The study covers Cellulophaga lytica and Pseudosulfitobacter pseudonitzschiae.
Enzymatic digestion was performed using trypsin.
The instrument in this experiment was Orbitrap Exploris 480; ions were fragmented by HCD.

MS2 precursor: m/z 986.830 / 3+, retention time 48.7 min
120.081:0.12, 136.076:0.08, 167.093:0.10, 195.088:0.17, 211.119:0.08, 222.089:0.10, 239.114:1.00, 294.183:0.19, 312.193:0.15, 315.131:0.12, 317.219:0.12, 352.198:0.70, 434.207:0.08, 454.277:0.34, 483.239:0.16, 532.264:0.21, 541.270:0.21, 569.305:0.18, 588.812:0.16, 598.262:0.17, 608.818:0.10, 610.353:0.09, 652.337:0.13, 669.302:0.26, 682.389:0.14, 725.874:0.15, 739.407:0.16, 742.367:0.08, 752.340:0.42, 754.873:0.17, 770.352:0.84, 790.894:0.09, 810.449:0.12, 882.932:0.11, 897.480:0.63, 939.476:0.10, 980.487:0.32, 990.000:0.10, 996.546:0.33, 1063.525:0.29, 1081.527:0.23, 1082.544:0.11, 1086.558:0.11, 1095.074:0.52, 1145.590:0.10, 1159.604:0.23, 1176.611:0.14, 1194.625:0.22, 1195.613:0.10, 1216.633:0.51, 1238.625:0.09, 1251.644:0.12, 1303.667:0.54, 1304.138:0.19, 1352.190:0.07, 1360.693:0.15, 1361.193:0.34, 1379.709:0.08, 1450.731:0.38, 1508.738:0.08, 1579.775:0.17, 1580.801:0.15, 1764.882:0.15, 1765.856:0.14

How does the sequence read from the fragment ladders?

Converting the precursor at m/z 986.830 (3+) to neutral mass gives 2957.468 Da.

Starting from water plus a proton (19.018), the y series reads from the C-terminus:
y(n) 317.219: +298.201 = unidentified residues
y(n) 454.277: +137.058 = H
y(n) 569.305: +115.028 = D
y(n) 682.389: +113.084 = L/I
y(n) 810.449: +128.060 = Q
y(n) 897.480: +87.031 = S
y(n) 996.546: +99.066 = V
y(n) 1159.604: +163.058 = Y
y(n) 1216.633: +57.029 = G
y(n) 1303.667: +87.034 = S
y(n) 1450.731: +147.064 = F
y(n) 1579.775: +129.044 = E
Last y ion to MH+: 1378.70 = unidentified residues

b series, read from the N-terminus, starting from a proton (1.007):
b2 239.114: +238.107 = maybe H + T; order not shown
b3 352.198: +113.084 = L/I
b4 483.239: +131.041 = M
b5 598.262: +115.023 = D
b6 669.302: +71.040 = A
b7 770.352: +101.050 = T
b9 980.487: +210.135 = maybe L/I + P; order not shown
b10 1081.527: +101.040 = T
b11 1194.625: +113.098 = L/I
b12 1251.644: +57.019 = G
b13 1379.709: +128.065 = Q
b14 1508.738: +129.029 = E

That gives <238.107>LMDAT<210.135>TLGQEFSGYVSQLDH<298.201>; these steps do not settle the rest. Read L as L or I.

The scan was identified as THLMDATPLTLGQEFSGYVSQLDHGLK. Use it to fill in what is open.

238.107 = TH (calculated 238.107)
210.135 = PL (calculated 210.137)
298.201 = GLK (calculated 298.200)
Its calculated mass is 2957.459 Da, and the precursor gives 2957.468.

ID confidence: 99%
Fragment annotation: 120.081 = imm F, 136.076 = imm Y, 167.093 = internal-HG-CO, 195.088 = internal-HG, 211.119 = a2, 239.114 = b2, 294.183 = internal-TPL-H2O, 312.193 = internal-TPL, 315.131 = internal-GQE, 317.219 = y3, 352.198 = b3, 434.207 = b8^2+, 454.277 = y4, 483.239 = b4, 532.264 = b10-H2O^2+, 541.270 = b10^2+, 569.305 = y5, 588.812 = b11-H2O^2+, 598.262 = b5, 608.818 = y11^2+, 610.353 = internal-PLTLGQ, 652.337 = y12^2+, 669.302 = b6, 682.389 = y6, 725.874 = y13^2+, 752.340 = b7-H2O, 754.873 = b14^2+, 770.352 = b7, 810.449 = y7, 882.932 = y16^2+, 897.480 = y8, 939.476 = y17^2+, 980.487 = b9, 990.000 = y18^2+, 996.546 = y9, 1063.525 = b10-H2O, 1081.527 = b10, 1086.558 = y20-NH3^2+, 1095.074 = y20^2+, 1145.590 = y21^2+, 1159.604 = y10, 1176.611 = b11-H2O, 1194.625 = b11, 1216.633 = y11, 1238.625 = y23^2+, 1251.644 = b12, 1303.667 = y12, 1304.138 = y24^2+, 1352.190 = y25-NH3^2+, 1360.693 = y25^2+, 1361.193 = y25^2+ 13C, 1379.709 = b13, 1450.731 = y13, 1508.738 = b14, 1579.775 = y14